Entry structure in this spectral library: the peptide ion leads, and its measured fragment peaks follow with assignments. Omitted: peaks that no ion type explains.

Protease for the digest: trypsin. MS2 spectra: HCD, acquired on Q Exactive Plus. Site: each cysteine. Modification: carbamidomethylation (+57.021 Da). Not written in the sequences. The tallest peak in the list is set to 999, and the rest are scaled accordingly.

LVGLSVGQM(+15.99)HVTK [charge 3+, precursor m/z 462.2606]
(185.165 999) = a2
(129.103 444) = y1-H2O
(147.113 321) = y1
(816.405 230) = y7
(130.087 227) = y1-NH3
(213.160 222) = b2
(258.146 216) = int(GLS)
(110.072 161) = imm(H)
(240.134 155) = int(GLS-H2O)
(752.401 133) = y7-CH4SO
(248.160 128) = y2
(101.071 106) = imm(Q)
(104.053 106) = imm(M)
(569.378 93) = b6
(938.503 73) = y9-CH4SO
(1002.489 67) = y9
Match probability: 0.99

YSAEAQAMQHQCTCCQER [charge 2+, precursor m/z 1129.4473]
(1278.479 999) = y9
(175.119 893) = y1
(1141.421 883) = y8
(1013.360 697) = y7
(304.129 672) = b3-H2O
(136.076 599) = imm(Y)
(233.092 592) = b2-H2O
(201.088 588) = int(AE)
(1406.543 567) = y10
(1537.577 481) = y11
(200.103 452) = int(AQ)
(853.335 398) = y6
(359.157 398) = int(SAEA)
(1609.614 380) = y12 isotope
(752.282 347) = y5
(451.182 341) = b4
(1608.621 339) = y12
(110.072 333) = imm(H)
(288.119 315) = int(SAE)
(272.124 300) = int(AEA)
(271.141 274) = int(AQA)
(592.253 273) = y4
(159.077 261) = int(SA)
(251.103 258) = b2
(1124.392 226) = y8-NH3
(721.314 222) = b7
(101.072 210) = imm(Q)
(322.141 208) = b3
(522.222 202) = b5
(1389.517 197) = y10-NH3
(304.162 196) = y2
(266.125 195) = int(QH)
(311.135 193) = int(EAQ-H2O)
(223.108 179) = a2
(329.145 178) = int(EAQ)
(433.171 166) = b4-H2O
(1117.476 163) = b10
(423.187 151) = a4
(400.185 151) = int(AEAQ)
(331.142 145) = int(QAM)
(504.214 144) = b5-H2O
(904.357 137) = y14++
(1120.941 136) = precursor-NH3++
(1736.686 135) = y13
(183.077 132) = int(AE-H2O)
(270.108 128) = int(SAE-H2O)
(131.082 109) = int(SA-CO)
(650.276 107) = b6
(494.224 107) = a5
(996.337 106) = y7-NH3
(397.169 103) = int(MQH)
(632.266 101) = b6-H2O
(860.326 98) = y13-NH3++
(852.349 97) = b8
Match probability: 0.99